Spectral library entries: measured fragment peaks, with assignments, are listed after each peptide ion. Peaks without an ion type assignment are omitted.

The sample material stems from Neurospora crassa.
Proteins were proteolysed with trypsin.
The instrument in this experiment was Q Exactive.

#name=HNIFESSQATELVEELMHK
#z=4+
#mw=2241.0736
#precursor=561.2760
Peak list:
(101.072, 16.9) <imm. Q>, (102.056, 37.3) <imm. E>, (110.072, 90.5) <imm. H>, (120.081, 100.0) <imm. F>, (129.103, 34.2) <y1-18>, (130.087, 13.9) <y1-17>, (147.113, 22.9) <y1>, (200.140, 8.1) <NI-28 internal>
(203.103, 9.9) <TE-28 internal>, (213.088, 10.6) <TE-18 internal>, (215.139, 18.4) <EL-28 internal>, (216.098, 11.8) <SQ internal>, (228.135, 8.3) <NI internal>, (229.118, 10.5) <VE internal>, (231.098, 16.9) <TE internal>, (243.134, 11.5) <EL internal>
(252.110, 50.6) <b2>, (266.162, 17.6) <y2-18>, (269.108, 8.4) <MH internal>, (284.172, 28.3) <y2>, (347.184, 32.7) <b3-18>, (365.194, 52.6) <b3>, (415.214, 13.9) <y3>, (512.262, 31.3) <b4>
(528.300, 9.7) <y4>, (641.305, 23.8) <b5>, (657.344, 8.4) <y5>, (710.326, 13.7) <b6-18>, (786.383, 31.1) <y6>, (885.453, 25.4) <y7>, (998.537, 14.1) <y8>
//
Probability: 99%

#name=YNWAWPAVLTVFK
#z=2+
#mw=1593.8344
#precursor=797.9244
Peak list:
(120.081, 26.2) <imm. F>, (129.103, 22.1) <y1-18>, (130.087, 5.0) <y1-17>, (136.076, 82.2) <imm. Y>, (141.103, 7.7) <PA-28 internal>, (147.113, 12.6) <y1>, (159.092, 100.0) <imm. W>, (169.098, 22.5) <PA internal>
(171.113, 6.6) <AV internal>, (173.129, 5.2) <TV-28 internal>, (197.129, 8.0) <LT-18 internal>, (201.124, 8.0) <TV internal>, (215.139, 5.5) <LT internal>, (250.119, 9.2) <a2>, (261.088, 14.9) <b2-17>, (268.166, 46.1) <PAV internal>
(273.135, 5.9) <NW-28 internal>, (278.114, 72.4) <b2>, (294.182, 19.1) <y2>, (301.130, 13.8) <NW internal>, (355.177, 5.8) <AWP internal>, (372.167, 13.6) <NWA internal>, (381.251, 17.8) <PAVL internal>, (393.250, 8.2) <y3>
(454.243, 4.6) <WPAV internal>, (464.194, 25.8) <b3>, (482.298, 13.9) <PAVLT internal>, (494.299, 18.3) <y4>, (518.203, 12.4) <b4-17>, (535.230, 7.5) <b4>, (581.364, 4.9) <PAVLTV internal>, (607.386, 12.7) <y5>
(706.446, 5.7) <y6>, (874.542, 44.7) <y8>, (1060.624, 14.0) <y9>
//
Probability: 99%

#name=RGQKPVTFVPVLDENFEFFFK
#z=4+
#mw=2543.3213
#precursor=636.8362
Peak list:
(102.056, 16.4) <imm. E>, (120.081, 100.0) <imm. F>, (129.103, 22.7) <y1-18>, (130.087, 12.1) <y1-17>, (147.113, 19.1) <y1>, (169.134, 31.9) <PV-28 internal>, (197.129, 25.5) <PV internal>, (201.124, 5.4) <VT internal>
(217.082, 5.9) <DE-28 internal>, (221.129, 12.2) <y3^2+>, (229.119, 7.8) <LD internal>, (231.114, 6.6) <TF-18 internal>, (245.075, 8.4) <DE internal>, (249.124, 17.8) <TF internal>, (267.150, 11.2) <FF-28 internal>, (276.172, 4.9) <y2-18>
(277.119, 17.1) <FE internal>, (294.182, 28.4) <y2>, (295.145, 8.0) <FF internal>, (310.213, 4.4) <PVL internal>, (333.707, 4.9) <b6^2+>, (342.188, 4.8) <b3>, (391.162, 5.0) <ENF internal>, (424.188, 9.1) <FEF internal>
(425.238, 14.4) <PVLD internal>, (441.252, 16.5) <y3>, (448.761, 6.3) <b8-18^2+>, (457.768, 13.6) <b8^2+>, (470.285, 9.5) <b4>, (498.294, 8.8) <b9-18^2+>, (507.299, 37.3) <b9^2+>, (555.827, 17.2) <b10^2+>
(588.320, 19.5) <y4>, (605.362, 10.6) <b11^2+>, (666.405, 10.1) <b6>, (717.360, 12.2) <y5>, (864.429, 9.4) <y6>, (914.513, 5.8) <b8>, (978.473, 4.5) <y7>, (985.597, 17.9) <a9>
(1013.593, 18.2) <b9>
//
Probability: 99%

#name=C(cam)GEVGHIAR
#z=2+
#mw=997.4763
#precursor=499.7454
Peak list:
(102.056, 5.9) <imm. E>, (110.072, 33.7) <imm. H>, (112.088, 2.7) <imm. R-17>, (133.043, 34.3) <a1>, (158.093, 3.8) <y1-17>, (175.119, 38.9) <y1>, (187.072, 3.8) <GE internal>, (190.065, 14.0) <a2>
(195.088, 17.4) <GH internal>, (218.060, 48.3) <b2>, (246.156, 26.4) <y2>, (248.653, 12.0) <y4^2+>, (251.150, 4.1) <HI internal>, (277.165, 15.0) <y5^2+>, (294.156, 5.3) <VGH internal>, (308.172, 16.3) <GHI internal>
(319.108, 4.8) <a3>, (326.697, 4.8) <y6^2+>, (329.093, 2.8) <b3-18>, (347.102, 65.0) <b3>, (359.241, 23.2) <y3>, (382.217, 3.6) <y7-18^2+>, (407.241, 3.6) <VGHI internal>, (491.230, 11.5) <prec-17^2+>
(496.301, 24.2) <y4>, (536.289, 4.5) <y5-17>, (553.322, 100.0) <y5>, (652.388, 51.4) <y6>, (763.423, 3.6) <y7-18>, (781.433, 19.8) <y7>, (838.452, 25.0) <y8>
//
Probability: 99%

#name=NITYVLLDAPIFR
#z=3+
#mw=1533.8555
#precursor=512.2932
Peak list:
(120.081, 79.0) <imm. F>, (136.076, 48.8) <imm. Y>, (158.093, 17.1) <y1-17>, (175.120, 60.2) <y1>, (183.150, 23.7) <PI-28 internal>, (199.181, 27.2) <LL-28 internal>, (200.140, 78.8) <a2>, (201.124, 21.4) <LD-28 internal>
(211.144, 16.6) <PI internal>, (227.177, 8.3) <LL internal>, (228.135, 38.4) <b2>, (229.119, 22.2) <LD internal>, (235.145, 7.3) <YV-28 internal>, (237.124, 44.3) <TY-28 internal>, (263.139, 6.6) <YV internal>, (265.118, 40.9) <TY internal>
(266.664, 33.1) <y4^2+>, (305.162, 21.7) <y2-17>, (311.172, 45.6) <b3-18>, (322.188, 25.1) <y2>, (329.182, 7.0) <b3>, (346.178, 8.5) <TYV-18 internal>, (364.188, 25.0) <TYV internal>, (435.275, 28.6) <y3>
(474.235, 35.8) <b4-18>, (515.301, 9.4) <y4-17>, (532.327, 99.9) <y4>, (574.289, 8.2) <b5-17>, (586.332, 7.0) <y5-17>, (591.310, 19.6) <b5>, (603.364, 100.0) <y5>, (718.387, 72.0) <y6>
(831.468, 23.7) <y7>, (944.557, 7.5) <y8>
//
Probability: 99%

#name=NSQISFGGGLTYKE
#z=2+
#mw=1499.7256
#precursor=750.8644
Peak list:
(101.072, 100.0) <imm. Q>, (120.081, 45.9) <imm. F>, (136.076, 78.6) <imm. Y>, (172.073, 27.8) <GGG internal>, (174.088, 19.3) <a2>, (202.082, 26.1) <b2>, (276.156, 50.9) <y2>, (312.128, 38.3) <b3-18>
(313.112, 23.0) <b3-17>, (330.142, 94.7) <b3>, (439.217, 14.2) <y3>, (540.265, 20.9) <y4>, (767.381, 7.9) <y7>, (824.416, 31.2) <y8>, (971.471, 25.7) <y9>, (1058.516, 40.4) <y10>
//
Probability: 90%